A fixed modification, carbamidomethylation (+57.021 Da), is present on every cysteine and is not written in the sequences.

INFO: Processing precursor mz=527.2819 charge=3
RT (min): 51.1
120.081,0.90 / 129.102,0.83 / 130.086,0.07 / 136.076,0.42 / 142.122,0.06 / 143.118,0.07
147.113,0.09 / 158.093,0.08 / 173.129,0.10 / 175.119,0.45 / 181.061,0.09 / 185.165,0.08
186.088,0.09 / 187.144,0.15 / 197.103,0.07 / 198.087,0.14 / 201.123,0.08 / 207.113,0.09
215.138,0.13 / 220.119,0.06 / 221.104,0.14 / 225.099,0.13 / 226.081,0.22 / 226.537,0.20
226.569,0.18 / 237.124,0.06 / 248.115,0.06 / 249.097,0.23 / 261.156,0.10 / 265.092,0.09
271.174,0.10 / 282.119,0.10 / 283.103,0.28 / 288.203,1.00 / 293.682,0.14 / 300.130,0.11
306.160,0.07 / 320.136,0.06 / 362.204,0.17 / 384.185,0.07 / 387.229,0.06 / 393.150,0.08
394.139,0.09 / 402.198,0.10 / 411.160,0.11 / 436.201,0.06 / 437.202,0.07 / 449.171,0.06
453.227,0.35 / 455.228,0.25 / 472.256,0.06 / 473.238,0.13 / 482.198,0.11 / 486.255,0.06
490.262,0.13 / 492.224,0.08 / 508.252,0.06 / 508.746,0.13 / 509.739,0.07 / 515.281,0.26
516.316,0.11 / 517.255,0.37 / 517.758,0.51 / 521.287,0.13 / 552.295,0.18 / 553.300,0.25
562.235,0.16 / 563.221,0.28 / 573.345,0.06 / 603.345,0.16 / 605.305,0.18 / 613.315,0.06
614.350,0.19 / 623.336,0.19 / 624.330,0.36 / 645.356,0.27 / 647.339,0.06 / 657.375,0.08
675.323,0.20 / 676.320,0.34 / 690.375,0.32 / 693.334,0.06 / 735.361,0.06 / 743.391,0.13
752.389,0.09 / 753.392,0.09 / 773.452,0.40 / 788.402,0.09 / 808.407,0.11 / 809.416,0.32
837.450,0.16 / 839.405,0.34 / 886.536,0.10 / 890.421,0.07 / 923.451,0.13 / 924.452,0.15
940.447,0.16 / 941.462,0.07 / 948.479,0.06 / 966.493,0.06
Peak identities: y(1) +K = 147.113 | y(2) +N = 261.156 | y(3) +T = 362.204 | y(4) +Q = 490.262 | y(5) +L = 603.345 | y(6) +S = 690.375 | y(7) +F = 837.450 | y(8) +E = 966.493 | b(4) = 402.198 | b(5) +L = 515.281 | b(6) +V = 614.350 | b(7) +E = 743.391 | y(1)-H2O = 129.102 | y(1)-NH3 = 130.086 | y(4)-H2O = 472.256 | y(4)-NH3 = 473.238 | y(4)-NH3^2 = 237.124 | y(8)-H2O = 948.479 | b(4)-H2O = 384.185 | Imm-F = 120.081
Likeliest peptide: SGKELVEFSLQTNK
Assignment confidence: 0.99
Could also be: none in contention
Mods: none | Mass error: -0.9 ppm | Explained intensity: 24% | Source protein: Dehydrogenase (Ferpe_0297, H9UA95)
Probable co-eluting peptide: QHAENLIKELDIR (3+), giving y(1) = 175.119 | y(2) = 288.203 | y(4) = 516.316 | y(5) = 645.356 | b(6) = 693.334 | y(6) = 773.452 | y(7) = 886.536

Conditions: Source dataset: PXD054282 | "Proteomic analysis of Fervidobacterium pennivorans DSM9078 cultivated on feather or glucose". Origin (species): Fervidobacterium pennivorans DSM 9078. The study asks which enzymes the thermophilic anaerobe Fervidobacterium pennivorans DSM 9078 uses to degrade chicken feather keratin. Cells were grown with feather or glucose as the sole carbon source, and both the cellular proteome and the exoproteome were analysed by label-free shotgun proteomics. The sample: strain: DSM 9078; genome: CP003260. The peptides come from proteins digested with trypsin. Recorded on Orbitrap Exploris 480.